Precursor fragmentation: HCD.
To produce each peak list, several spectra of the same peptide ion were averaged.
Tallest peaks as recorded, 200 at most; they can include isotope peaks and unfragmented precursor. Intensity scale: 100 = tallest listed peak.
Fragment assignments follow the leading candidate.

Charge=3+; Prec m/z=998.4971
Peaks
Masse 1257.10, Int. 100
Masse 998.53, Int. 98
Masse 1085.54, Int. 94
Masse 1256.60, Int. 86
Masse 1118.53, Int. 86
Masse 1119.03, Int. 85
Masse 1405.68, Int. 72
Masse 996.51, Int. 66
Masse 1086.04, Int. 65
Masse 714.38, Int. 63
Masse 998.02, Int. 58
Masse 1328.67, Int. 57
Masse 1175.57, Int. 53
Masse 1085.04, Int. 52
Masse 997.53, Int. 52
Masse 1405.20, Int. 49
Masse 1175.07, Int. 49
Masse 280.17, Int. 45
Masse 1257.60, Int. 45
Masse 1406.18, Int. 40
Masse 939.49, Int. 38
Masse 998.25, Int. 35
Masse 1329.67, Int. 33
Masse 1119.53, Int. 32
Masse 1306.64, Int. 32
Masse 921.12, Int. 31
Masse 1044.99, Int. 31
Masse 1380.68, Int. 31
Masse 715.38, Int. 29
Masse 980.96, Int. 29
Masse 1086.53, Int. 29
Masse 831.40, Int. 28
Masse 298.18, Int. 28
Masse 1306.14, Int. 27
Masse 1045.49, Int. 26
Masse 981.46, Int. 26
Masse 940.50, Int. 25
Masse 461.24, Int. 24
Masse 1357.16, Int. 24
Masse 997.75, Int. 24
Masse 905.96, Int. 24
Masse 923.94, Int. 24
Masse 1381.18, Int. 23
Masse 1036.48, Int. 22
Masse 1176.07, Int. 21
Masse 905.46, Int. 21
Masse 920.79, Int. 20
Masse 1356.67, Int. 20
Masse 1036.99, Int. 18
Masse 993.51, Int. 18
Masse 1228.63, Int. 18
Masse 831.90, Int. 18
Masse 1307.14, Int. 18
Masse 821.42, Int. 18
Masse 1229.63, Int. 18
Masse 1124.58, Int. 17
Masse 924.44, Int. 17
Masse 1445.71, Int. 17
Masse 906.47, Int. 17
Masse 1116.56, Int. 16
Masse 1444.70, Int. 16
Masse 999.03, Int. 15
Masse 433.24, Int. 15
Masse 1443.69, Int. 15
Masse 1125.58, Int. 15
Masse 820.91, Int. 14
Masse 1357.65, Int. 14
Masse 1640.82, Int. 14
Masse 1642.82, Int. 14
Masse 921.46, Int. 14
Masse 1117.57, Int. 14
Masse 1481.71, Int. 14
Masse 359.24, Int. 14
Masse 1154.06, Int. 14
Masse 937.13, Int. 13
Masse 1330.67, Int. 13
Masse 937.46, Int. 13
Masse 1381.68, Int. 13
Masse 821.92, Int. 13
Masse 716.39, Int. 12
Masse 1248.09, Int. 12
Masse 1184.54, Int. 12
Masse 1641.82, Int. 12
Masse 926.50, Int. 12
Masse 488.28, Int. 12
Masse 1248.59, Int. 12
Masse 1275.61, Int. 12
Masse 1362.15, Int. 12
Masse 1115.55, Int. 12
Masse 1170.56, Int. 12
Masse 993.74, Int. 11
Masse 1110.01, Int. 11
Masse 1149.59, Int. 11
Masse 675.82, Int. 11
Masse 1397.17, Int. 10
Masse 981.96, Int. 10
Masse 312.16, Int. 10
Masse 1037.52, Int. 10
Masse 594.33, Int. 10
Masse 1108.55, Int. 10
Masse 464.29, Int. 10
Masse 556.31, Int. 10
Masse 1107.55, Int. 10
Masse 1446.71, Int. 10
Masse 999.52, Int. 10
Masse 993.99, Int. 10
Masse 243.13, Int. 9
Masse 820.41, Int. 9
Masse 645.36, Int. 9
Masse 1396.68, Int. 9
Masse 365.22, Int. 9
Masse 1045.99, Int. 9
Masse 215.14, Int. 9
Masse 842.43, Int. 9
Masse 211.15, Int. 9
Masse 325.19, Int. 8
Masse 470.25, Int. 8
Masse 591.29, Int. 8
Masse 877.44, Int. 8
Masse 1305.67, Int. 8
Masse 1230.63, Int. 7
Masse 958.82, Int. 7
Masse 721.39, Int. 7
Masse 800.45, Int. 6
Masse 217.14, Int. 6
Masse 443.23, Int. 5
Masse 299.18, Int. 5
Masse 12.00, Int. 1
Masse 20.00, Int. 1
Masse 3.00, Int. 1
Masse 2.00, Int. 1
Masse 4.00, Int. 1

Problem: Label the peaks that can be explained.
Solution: 359.24 y3 +AIR, 714.38 y6 +PEE, 842.43 y7 +Q, 939.49 y8 +P, 470.25 y8++, 996.51 y9 +G, 1124.58 y10 +Q, 1328.67 y12 +GF, 831.40 y15++ +PVD[+21.9819], 923.94 y17++ +GQ, 980.96 y18++ +N, 1044.99 y19++ +Q, 1118.53 y20++ +F, 1175.07 y21++ +L, 1256.60 y22++ +Y, 1306.14 y23++ +V, 1356.67 y24++ +T, 1405.20 y25++ +P, 937.13 y25+++, 645.36 b6, 461.24 y8-H2O++, 1107.55 y10-NH3, 1036.48 y19-NH3++, 1110.01 y20-NH3++, 1248.09 y22-NH3++, 1396.68 y25-NH3++, 365.22 b4-H2O, 464.29 b5-H2O, 211.15 int. IP, 280.17 int. PTV-H2O, 298.18 int. PTV, 325.19 int. QPV, 721.39 int. PTVYLF, 299.18 int. PTV isotope, 715.38 y6 isotope, 716.39 y6 2nd isotope, 831.90 y15++ isotope, 924.44 y17++ isotope, 937.46 y25+++ isotope, 940.50 y8 isotope, 981.46 y18++ isotope, 981.96 y18++ 2nd isotope, 997.53 y9 isotope, 1036.99 y19-NH3++ isotope, 1045.49 y19++ isotope, 1045.99 y19++ 2nd isotope, 1108.55 y10-NH3 isotope, 1119.03 y20++ isotope, 1119.53 y20++ 2nd isotope, 1125.58 y10 isotope, 1175.57 y21++ isotope, 1176.07 y21++ 2nd isotope, 1248.59 y22-NH3++ isotope, 1257.10 y22++ isotope, 1257.60 y22++ 2nd isotope, 1306.64 y23++ isotope, 1307.14 y23++ 2nd isotope, 1329.67 y12 isotope, 1330.67 y12 2nd isotope, 1357.16 y24++ isotope, 1357.65 y24++ 2nd isotope, 1397.17 y25-NH3++ isotope, 1405.68 y25++ isotope, 1406.18 y25++ 2nd isotope

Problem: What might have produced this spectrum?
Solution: AIPTVYLFQNGQPVDGFQGPQPEEAIR + a sodium ion in place of a proton (+21.982 Da) (site open)
Conf.: 99%